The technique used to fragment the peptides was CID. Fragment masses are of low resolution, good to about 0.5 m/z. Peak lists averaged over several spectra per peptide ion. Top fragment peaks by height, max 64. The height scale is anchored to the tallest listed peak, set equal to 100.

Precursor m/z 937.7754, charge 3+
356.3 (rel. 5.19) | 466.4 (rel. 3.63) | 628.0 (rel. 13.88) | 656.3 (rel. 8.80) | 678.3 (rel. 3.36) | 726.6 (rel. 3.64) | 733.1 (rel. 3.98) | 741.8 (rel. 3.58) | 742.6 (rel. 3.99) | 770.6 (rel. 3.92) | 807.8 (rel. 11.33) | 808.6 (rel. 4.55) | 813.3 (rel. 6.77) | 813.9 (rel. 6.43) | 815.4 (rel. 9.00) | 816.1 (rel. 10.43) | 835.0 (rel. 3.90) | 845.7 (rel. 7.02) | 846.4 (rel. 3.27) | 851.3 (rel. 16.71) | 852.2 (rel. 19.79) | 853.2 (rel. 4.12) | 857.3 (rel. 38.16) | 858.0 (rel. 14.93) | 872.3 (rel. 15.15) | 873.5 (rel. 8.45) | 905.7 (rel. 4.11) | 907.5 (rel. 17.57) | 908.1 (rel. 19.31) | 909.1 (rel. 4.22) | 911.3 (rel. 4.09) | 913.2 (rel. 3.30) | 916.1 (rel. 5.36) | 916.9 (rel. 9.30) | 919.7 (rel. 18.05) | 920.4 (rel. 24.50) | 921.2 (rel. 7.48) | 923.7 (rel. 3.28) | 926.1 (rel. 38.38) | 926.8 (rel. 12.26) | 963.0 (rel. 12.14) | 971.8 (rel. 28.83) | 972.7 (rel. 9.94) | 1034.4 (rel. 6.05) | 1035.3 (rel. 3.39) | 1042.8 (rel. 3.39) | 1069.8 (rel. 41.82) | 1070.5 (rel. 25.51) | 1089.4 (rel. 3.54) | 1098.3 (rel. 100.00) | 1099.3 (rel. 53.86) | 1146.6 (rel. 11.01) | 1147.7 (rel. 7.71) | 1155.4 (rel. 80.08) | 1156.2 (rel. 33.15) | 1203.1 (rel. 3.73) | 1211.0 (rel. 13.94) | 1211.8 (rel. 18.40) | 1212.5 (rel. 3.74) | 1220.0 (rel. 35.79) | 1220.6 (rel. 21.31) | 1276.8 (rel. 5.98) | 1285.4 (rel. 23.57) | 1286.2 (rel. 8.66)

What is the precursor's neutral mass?
That works out to 2810.304 Da: (m/z − 1.00728) × 3.

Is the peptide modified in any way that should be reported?
Yes (oxidation on M12).

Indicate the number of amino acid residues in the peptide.
Residue count: 23.

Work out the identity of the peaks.
y3 +YQR at 466.4, y9²⁺ at 628.0, y11²⁺ +EV at 741.8, y12²⁺ +M(ox) at 815.4, y13²⁺ +L at 872.3, y14²⁺ +A at 907.5, y15²⁺ +Q at 971.8, y17²⁺ +PV at 1069.8, y18²⁺ +G at 1098.3, y19²⁺ +N at 1155.4, y20²⁺ +E at 1220.0, y21²⁺ +M at 1285.4, y21³⁺ at 857.3, b3-H2O at 356.3, b6-H2O or b12-H2O²⁺ at 656.3

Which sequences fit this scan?
  ELMENGPVQALM(ox)EVHEDFFLYQR | very strong, 99%

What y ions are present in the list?
y3, y9, y11, y12, y13, y14, y15, y17, y18, y19, y20 and y21.

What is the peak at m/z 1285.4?
The ion y21²⁺ gives the peak at m/z 1285.4; it corresponds to the last 21 residues (MENGPVQALMEVHEDFFLYQR), charge 2+.